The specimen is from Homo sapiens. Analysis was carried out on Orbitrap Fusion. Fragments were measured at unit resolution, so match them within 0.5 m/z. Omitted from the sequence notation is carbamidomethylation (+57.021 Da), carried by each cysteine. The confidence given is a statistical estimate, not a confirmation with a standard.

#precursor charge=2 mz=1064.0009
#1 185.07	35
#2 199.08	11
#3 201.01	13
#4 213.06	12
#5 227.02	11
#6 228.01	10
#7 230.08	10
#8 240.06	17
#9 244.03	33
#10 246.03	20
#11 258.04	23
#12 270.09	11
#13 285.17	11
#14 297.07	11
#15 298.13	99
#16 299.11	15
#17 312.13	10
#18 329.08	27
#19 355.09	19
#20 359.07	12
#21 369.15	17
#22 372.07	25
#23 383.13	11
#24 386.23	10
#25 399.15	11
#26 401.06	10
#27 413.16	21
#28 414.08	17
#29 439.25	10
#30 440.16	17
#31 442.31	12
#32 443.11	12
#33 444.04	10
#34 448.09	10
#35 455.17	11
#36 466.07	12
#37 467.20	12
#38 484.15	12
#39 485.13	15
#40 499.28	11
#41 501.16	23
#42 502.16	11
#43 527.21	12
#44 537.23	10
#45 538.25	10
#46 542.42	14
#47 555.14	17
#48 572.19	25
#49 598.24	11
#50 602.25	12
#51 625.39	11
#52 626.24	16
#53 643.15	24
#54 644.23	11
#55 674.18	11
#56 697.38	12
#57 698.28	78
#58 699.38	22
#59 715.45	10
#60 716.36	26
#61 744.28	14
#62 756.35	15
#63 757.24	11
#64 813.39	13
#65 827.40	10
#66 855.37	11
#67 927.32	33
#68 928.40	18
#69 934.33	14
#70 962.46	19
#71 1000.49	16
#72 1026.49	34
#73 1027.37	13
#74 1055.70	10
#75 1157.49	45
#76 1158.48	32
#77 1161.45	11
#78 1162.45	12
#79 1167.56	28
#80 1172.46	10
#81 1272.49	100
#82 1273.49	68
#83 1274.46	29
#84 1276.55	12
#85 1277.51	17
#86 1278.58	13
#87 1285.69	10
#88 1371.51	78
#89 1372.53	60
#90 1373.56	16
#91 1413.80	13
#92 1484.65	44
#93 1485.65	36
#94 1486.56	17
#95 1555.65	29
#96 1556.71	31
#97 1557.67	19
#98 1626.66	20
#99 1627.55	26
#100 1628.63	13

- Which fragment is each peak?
  185.07	y(1)
298.13	y(2)
413.16	y(3)
698.28	y(6)
813.39	y(7)
927.32	y(8)
1026.49	y(9)
1157.49	y(10)
1272.49	y(11)
1371.51	y(12)
1484.65	y(13)
1555.65	y(14)
1626.66	y(15)
244.03	b(2)
372.07	b(3)
501.16	b(4)
572.19	b(5)
643.15	b(6)
756.35	b(7)
855.37	b(8)
227.02	b(2)-NH3
355.09	b(3)-NH3
484.15	b(4)-NH3
555.14	b(5)-NH3
626.24	b(6)-NH3
827.40	a(8)
1172.46	a(11)
644.23	b(6) M+1
699.38	y(6) M+1
928.40	y(8) M+1
1027.37	y(9) M+1
1158.48	y(10) M+1
1273.49	y(11) M+1
1372.53	y(12) M+1
1485.65	y(13) M+1
1556.71	y(14) M+1

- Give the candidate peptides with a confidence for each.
  DQQEAALVDMVNDGVEDLR(+10) (99%)

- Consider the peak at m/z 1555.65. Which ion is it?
  m/z 1555.65 represents y(14), namely the last 14 residues (ALVDMVNDGVEDLR), charge 1+.

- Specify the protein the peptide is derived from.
  Glutathione S-transferase P (GSTP1, P09211), residues 83 to 101.